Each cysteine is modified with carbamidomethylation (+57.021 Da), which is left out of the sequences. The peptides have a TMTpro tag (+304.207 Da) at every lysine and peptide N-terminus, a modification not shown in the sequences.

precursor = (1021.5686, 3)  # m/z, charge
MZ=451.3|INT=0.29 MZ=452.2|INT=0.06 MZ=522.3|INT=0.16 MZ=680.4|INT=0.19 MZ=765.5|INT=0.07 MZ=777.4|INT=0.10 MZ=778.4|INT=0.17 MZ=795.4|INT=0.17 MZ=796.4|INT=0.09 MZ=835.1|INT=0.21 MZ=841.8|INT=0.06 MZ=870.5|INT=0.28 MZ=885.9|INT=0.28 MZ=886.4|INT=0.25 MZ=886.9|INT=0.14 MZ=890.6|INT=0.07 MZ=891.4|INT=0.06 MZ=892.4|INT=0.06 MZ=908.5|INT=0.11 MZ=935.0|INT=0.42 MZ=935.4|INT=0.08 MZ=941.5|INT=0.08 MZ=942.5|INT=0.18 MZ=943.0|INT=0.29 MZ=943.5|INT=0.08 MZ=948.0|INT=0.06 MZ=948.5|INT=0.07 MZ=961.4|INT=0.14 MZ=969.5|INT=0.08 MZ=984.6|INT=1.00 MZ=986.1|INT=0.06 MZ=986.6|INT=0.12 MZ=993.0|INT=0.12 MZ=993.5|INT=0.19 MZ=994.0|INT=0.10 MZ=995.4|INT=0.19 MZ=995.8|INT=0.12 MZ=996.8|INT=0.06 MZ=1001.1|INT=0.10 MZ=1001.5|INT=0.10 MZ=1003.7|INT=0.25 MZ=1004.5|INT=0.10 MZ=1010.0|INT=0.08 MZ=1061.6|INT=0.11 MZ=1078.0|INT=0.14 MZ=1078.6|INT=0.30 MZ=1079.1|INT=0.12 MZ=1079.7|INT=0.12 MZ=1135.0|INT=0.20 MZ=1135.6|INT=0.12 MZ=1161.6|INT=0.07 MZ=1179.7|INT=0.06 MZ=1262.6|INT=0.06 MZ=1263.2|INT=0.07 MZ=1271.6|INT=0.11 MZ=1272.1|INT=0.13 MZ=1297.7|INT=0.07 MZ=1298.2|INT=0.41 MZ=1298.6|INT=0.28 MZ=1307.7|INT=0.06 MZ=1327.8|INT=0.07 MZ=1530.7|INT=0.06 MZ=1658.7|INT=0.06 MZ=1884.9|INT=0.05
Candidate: FFATVASSDADLQLLTGLLDGTAK - 90%
Mods: only the fixed ones
Elemental formula: C126[13C]14H226N28[15N]4O43
Theoretical neutral mass: 3061.6833 Da
Intensity explained: 37%
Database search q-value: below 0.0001
From protein: Aminopeptidase N (KY5_2765, A0A291Q8I6)
Protein positions: 659-682
Organism: Streptomyces formicae
Residues whose order the peaks leave open: F1-V5, S7-L12, Q13-L14, G17-L18, G21-T22
Annotation: 451.3 = y1+; 522.3 = y2+; 680.4 = y4+; 765.5 = b12++; 777.4 = y5-H2O+; 778.4 = y5-NH3+; 795.4 = y5+; 796.4 = y5+ 13C; 870.5 = b5+; 885.9 = b14++; 890.6 = y6-H2O+; 908.5 = y6+; 941.5 = b6+; 943.0 = b15++; 993.5 = b16++; 1061.6 = y18++ or y8-NH3+; 1078.0 = b18++; 1078.6 = y8+; 1135.0 = b19++; 1161.6 = y9-H2O+; 1179.7 = y9+; 1271.6 = b22++

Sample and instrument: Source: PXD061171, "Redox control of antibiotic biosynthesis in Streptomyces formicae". Sampled organism(s): Streptomyces formicae. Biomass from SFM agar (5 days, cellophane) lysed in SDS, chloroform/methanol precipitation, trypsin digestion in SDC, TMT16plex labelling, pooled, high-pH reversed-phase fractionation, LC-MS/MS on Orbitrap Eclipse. Proteins were proteolysed with trypsin. Spectra were acquired by CID fragmentation; the instrument was Orbitrap Eclipse. MS2 resolution: low (0.5 m/z tolerance).